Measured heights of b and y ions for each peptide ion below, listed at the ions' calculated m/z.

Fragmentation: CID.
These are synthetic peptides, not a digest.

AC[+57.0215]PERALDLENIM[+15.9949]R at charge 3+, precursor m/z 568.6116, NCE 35
[232.075, 8%] b2 | [399.700, 1%] b7++ | [513.755, 2%] b9++
[549.281, 3%] y4 | [635.298, 1%] b11++ | [678.324, 2%] y5
[691.840, 1%] b12++ | [736.880, 100%] y12++ | [765.358, 1%] b13++
[906.435, 1%] y7

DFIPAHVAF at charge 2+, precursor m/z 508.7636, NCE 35
[166.086, 4%] y1 | [263.103, 38%] b2 | [321.174, 1%] y6++
[376.187, 37%] b3 | [377.716, 5%] y7++ | [426.224, 6%] b8++
[641.341, 100%] y6 | [754.425, 16%] y7 | [780.404, 2%] b7
[851.441, 13%] b8

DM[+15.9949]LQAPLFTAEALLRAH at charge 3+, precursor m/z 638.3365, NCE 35
[263.070, 10%] b2 | [376.154, 4%] b3 | [383.215, 2%] y3
[440.754, 2%] y8++ | [491.277, 3%] y9++ | [496.299, 3%] y4
[504.212, 7%] b4 | [564.812, 6%] y10++ | [575.249, 10%] b5
[621.354, 17%] y11++ | [669.880, 27%] y12++ | [680.420, 2%] y6
[705.399, 44%] y13++ | [769.428, 80%] y14++ | [785.386, 2%] b7
[809.463, 2%] y7 | [825.970, 100%] y15++ | [843.948, 3%] b15++
[879.466, 5%] b16++ | [880.500, 4%] y8 | [932.455, 1%] b8
[1033.502, 1%] b9

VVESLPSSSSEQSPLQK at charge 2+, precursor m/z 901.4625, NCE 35
[415.219, 1%] b4 | [485.308, 8%] y4 | [528.303, 10%] b5
[572.340, 6%] y5 | [637.815, 8%] y12++ | [694.357, 2%] y13++
[700.399, 2%] y6 | [737.873, 2%] y14++ | [799.420, 1%] b8
[802.394, 6%] y15++ | [829.441, 2%] y7 | [916.473, 4%] y8
[1003.505, 5%] y9 | [1090.537, 3%] y10 | [1177.570, 3%] y11
[1230.585, 4%] b12 | [1274.622, 100%] y12 | [1317.617, 6%] b13
[1387.706, 2%] y13 | [1474.738, 2%] y14 | [1655.812, 2%] b16

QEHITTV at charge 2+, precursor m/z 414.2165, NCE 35
[219.134, 87%] y2 | [320.182, 27%] y3 | [355.677, 100%] b6++
[395.167, 20%] b3 | [508.251, 33%] b4 | [609.299, 80%] b5
[710.347, 93%] b6